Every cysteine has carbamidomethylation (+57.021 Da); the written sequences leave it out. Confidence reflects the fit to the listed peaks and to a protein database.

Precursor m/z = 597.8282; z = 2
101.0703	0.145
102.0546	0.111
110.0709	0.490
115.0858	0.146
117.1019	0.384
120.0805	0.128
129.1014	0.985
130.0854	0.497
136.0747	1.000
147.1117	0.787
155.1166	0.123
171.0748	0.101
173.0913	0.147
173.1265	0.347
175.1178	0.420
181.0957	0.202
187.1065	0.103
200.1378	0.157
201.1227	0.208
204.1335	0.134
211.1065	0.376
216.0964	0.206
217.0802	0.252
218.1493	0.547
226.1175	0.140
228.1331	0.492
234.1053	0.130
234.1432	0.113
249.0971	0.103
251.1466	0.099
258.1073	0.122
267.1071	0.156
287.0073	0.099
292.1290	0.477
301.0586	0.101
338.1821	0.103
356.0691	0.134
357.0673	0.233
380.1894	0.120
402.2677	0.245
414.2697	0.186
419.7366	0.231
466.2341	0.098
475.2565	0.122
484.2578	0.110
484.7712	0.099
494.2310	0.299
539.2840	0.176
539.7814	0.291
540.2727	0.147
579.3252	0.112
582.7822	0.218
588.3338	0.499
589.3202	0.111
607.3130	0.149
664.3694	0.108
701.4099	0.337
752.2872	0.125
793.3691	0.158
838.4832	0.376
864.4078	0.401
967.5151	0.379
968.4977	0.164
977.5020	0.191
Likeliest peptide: EQVHIEQIAK
How sure: 0.45
Close rivals: EQHVIEQIAK, 0.30
These differ by one swap of neighbours.
Identified fragments (first sequence):
| m/z | ion |
|---|---|
| 147.1117 | y1 |
| 218.1493 | y2 |
| 588.3338 | y5 |
| 701.4099 | y6 |
| 838.4832 | y7 |
| 419.7366 | y7 2+ |
| 258.1073 | b2 |
| 494.2310 | b4 |
| 607.3130 | b5 |
| 864.4078 | b7 |
| 977.5020 | b8 |
| 129.1014 | y1-H2O |
| 130.0854 | y1-NH3 |
| 200.1378 | y2-H2O |
| 201.1227 | y2-NH3 |
| 102.0546 | a1 |
| 466.2341 | a4 |
| 589.3202 | p-NH3 2+ |
| 380.1894 | int HIE |
| 101.0703 | imm Q |
| 110.0709 | imm H |

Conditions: Digestion: trypsin. Note that the instrument was Q Exactive HF-X.